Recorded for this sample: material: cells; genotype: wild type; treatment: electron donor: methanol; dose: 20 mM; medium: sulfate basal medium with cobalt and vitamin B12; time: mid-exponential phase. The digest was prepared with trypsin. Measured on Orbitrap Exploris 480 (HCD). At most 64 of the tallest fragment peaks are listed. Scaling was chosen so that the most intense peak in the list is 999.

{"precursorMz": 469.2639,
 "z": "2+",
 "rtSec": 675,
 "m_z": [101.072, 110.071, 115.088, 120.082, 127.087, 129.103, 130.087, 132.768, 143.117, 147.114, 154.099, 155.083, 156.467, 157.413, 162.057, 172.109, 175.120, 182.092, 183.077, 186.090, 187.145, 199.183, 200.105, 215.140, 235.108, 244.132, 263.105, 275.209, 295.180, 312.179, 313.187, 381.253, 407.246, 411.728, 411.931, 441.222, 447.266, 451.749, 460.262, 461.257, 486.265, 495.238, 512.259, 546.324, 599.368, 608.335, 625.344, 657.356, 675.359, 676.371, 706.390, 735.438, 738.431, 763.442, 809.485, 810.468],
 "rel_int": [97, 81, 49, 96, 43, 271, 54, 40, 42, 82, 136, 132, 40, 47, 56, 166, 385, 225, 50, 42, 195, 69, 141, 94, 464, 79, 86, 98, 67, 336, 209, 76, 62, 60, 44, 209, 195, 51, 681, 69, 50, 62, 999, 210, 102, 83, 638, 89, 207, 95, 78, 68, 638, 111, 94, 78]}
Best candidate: QALIAEHR
Probability correct: 90%
Precursor mass error: -0.9 ppm
Matched intensity: 56%
Cleavages seen: 6 of 7
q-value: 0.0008
Observed mass: 936.513 Da
Annotated peaks: 175.120 -> y1, 312.179 -> y2, 441.222 -> y3, 512.259 -> y4, 625.344 -> y5, 738.431 -> y6, 200.105 -> b2, 313.187 -> b3, 495.238 -> y4-NH3, 182.092 -> b2-H2O, 183.077 -> b2-NH3, 295.180 -> b3-H2O, 608.335 -> b6-H2O, 101.072 -> a1, 172.109 -> a2, 460.262 -> precursor-H2O^2, 110.071 -> imm(H)